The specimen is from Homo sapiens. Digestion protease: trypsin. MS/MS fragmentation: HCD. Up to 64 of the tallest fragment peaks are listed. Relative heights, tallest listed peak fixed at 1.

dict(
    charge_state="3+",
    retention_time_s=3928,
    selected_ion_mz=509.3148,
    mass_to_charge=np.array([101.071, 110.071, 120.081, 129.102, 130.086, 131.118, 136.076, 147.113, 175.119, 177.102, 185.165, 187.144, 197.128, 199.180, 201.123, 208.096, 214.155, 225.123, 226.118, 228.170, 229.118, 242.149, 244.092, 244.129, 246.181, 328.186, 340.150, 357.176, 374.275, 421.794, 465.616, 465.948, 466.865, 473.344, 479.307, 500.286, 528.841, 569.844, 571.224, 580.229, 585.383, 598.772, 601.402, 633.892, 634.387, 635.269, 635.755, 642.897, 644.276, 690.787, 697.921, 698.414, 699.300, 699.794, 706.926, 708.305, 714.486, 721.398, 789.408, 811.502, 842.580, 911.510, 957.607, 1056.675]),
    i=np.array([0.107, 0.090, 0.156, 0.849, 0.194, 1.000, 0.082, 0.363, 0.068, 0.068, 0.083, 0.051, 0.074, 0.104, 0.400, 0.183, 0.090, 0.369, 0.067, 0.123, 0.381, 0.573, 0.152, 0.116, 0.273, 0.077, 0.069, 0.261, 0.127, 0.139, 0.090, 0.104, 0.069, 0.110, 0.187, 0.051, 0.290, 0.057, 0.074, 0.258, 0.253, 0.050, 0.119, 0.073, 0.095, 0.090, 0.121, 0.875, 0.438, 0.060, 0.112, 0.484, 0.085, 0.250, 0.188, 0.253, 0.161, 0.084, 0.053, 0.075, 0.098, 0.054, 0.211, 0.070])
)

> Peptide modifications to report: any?
Modifications to report: none.

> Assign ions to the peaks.
147.11 [y1+] | 246.18 [y2+] | 374.28 [y3+] | 473.34 [y4+] | 601.40 [y5+] | 714.49 [y6+] | 842.58 [y7+] | 421.79 [y7++] | 957.61 [y8+] | 479.31 [y8++] | 1056.68 [y9+] | 528.84 [y9++] | 585.38 [y10++] | 642.90 [y11++] | 706.93 [y12++] | 242.15 [b2+] | 357.18 [b3+] | 129.10 [y1-H2O+] | 130.09 [y1-NH3+] | 228.17 [y2-H2O+] | 633.89 [y11-H2O++] | 634.39 [y11-NH3++] | 697.92 [y12-H2O++] | 698.41 [y12-NH3++] | 225.12 [b2-NH3+] | 340.15 [b3-NH3+] | 214.16 [a2+] | 201.12 [int(DL-CO)] | 229.12 [int(DL)] | 244.09 [int(QD)] | 244.13 [int(DK)] | 328.19 [int(DLV)] | 101.07 [imm Q]

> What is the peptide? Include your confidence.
{"LQDLVDKLQVKVK": 0.99}